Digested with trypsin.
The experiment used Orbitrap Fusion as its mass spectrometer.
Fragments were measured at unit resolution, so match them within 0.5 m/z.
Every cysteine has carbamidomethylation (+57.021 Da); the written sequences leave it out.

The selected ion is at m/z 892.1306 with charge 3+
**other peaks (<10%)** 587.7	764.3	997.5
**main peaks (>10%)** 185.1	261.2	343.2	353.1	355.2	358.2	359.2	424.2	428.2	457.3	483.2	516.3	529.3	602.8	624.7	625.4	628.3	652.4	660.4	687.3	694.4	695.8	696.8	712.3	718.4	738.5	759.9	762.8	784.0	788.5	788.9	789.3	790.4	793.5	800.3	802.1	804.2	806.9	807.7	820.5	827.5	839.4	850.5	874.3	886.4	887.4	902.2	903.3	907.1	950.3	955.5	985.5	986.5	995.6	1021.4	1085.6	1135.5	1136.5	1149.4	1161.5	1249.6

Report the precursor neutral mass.
The m/z less the proton mass (1.00728), all multiplied by 3, is 2673.370 Da.

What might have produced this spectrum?
AIATAQAGVHNDVAAGEIVSSSPAVPNK
Confidence: 0.99

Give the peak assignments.
y2+ +NK 261.2 | y3+ +P 358.2 | y4+ +V 457.3 | y6+ +PA 625.4 | y7+ +S 712.3 | y9+ +SS 886.4 | y10+ +V 985.5 | b2+ +AI 185.1 | b5+ +ATA 428.2 | b13++ 624.7 | b14++ +A 660.4 | b15++ +A 695.8 | b17++ +GE 789.3 | y7-H2O+ 694.4 | y3+ isotope 359.2

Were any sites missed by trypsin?
No, none.

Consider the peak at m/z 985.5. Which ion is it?
That peak, m/z 985.5, is y10+: the last 10 residues (VSSSPAVPNK), charge 1+.

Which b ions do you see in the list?
b2, b5, b13, b14, b15 and b17.

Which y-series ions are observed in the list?
y2, y3, y4, y6, y7, y9 and y10.